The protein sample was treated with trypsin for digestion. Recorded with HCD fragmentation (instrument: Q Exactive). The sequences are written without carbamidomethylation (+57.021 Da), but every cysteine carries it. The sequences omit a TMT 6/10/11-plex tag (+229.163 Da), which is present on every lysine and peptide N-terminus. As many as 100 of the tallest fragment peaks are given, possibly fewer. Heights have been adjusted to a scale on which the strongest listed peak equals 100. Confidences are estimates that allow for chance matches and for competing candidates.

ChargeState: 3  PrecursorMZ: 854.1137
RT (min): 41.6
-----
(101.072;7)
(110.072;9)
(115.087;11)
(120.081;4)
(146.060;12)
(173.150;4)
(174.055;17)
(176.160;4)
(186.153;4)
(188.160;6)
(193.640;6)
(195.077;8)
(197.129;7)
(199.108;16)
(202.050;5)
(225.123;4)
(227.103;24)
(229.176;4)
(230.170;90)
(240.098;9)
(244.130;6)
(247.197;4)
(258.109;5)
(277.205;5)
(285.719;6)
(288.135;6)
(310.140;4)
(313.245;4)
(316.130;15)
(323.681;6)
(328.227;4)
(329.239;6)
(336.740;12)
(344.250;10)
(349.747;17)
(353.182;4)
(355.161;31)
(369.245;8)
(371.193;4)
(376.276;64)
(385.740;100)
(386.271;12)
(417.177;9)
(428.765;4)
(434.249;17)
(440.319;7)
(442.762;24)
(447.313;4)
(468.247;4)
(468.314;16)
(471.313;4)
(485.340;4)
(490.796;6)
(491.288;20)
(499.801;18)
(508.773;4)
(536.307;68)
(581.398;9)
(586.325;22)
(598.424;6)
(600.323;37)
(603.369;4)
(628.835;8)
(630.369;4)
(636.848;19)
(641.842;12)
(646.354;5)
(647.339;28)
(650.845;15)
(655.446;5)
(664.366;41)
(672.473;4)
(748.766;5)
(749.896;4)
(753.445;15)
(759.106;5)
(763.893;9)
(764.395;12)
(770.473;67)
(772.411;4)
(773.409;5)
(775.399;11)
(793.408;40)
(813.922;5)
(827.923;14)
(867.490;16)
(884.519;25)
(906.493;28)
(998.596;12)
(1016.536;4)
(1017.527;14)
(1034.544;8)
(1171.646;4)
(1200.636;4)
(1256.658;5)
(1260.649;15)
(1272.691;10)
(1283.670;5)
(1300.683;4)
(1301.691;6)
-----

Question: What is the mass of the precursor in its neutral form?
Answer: It comes to 2559.319 Da, via (m/z − 1.00728) × 3.

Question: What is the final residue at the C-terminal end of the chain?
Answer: Lysine (K)

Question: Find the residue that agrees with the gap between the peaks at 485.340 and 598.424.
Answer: The observed gap, 113.084, agrees with the residue mass of leucine or isoleucine (L/I), 113.084.

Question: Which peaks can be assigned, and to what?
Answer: y1 +K = 376.276, y2 +C = 536.307, y3 +Q = 664.366, y4 +E = 793.408, y5 +L = 906.493, y6 +Q = 1034.544, y8 +PE = 1260.649, b1 +R = 386.271, b1++ = 193.640, b2 +V = 485.340, b3 +I = 598.424, b4 +G = 655.446, b4++ = 328.227, b5 +D = 770.473, b5++ = 385.740, b6 +N = 884.519, b6++ = 442.762, b7++ +P = 491.288, b8++ +W[Dioxidation] = 600.323, b9 +T = 1300.683, b9++ = 650.845, b11++ +PE = 763.893, b12++ +Q = 827.923, y3-H2O = 646.354, y3-NH3 = 647.339, y4-H2O = 775.399, y6-H2O = 1016.536, y6-NH3 = 1017.527, y6-H2O++ = 508.773, b2-NH3 = 468.314, b3-NH3 = 581.398, b5-NH3 = 753.445, b6-NH3 = 867.490, b6-NH3++ = 434.249, b9-NH3 = 1283.670, b9-H2O++ = 641.842, a9 = 1272.691, internal TP = 199.108, internal PE = 227.103, internal EQ-H2O = 240.098, internal EQ = 258.109, internal PW[Dioxidation]-CO = 288.135, internal PW[Dioxidation] = 316.130, internal EQL-H2O = 353.182, internal PEQ = 355.161, internal EQL = 371.193, internal PW[Dioxidation]T = 417.177, internal PEQL = 468.247, Q immonium = 101.072, cleaved tag = 230.170, b11++ M+1 = 764.395, b9 M+1 = 1301.691

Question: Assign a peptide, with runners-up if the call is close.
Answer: RVIGDNPW[Dioxidation]TPEQLEQCK
Match probability: 0.90

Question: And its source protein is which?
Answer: Proteasome adapter and scaffold protein ECM29 (Ecpas, Q6PDI5), residues 223 to 239.

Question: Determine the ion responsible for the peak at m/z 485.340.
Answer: The m/z 485.340 peak is b2, meaning the first 2 residues (RV), charge 1+.

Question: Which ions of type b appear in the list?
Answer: b1, b2, b3, b4, b5, b6, b7, b8, b9, b11 and b12.

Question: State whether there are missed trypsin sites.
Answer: missed=1; after R1.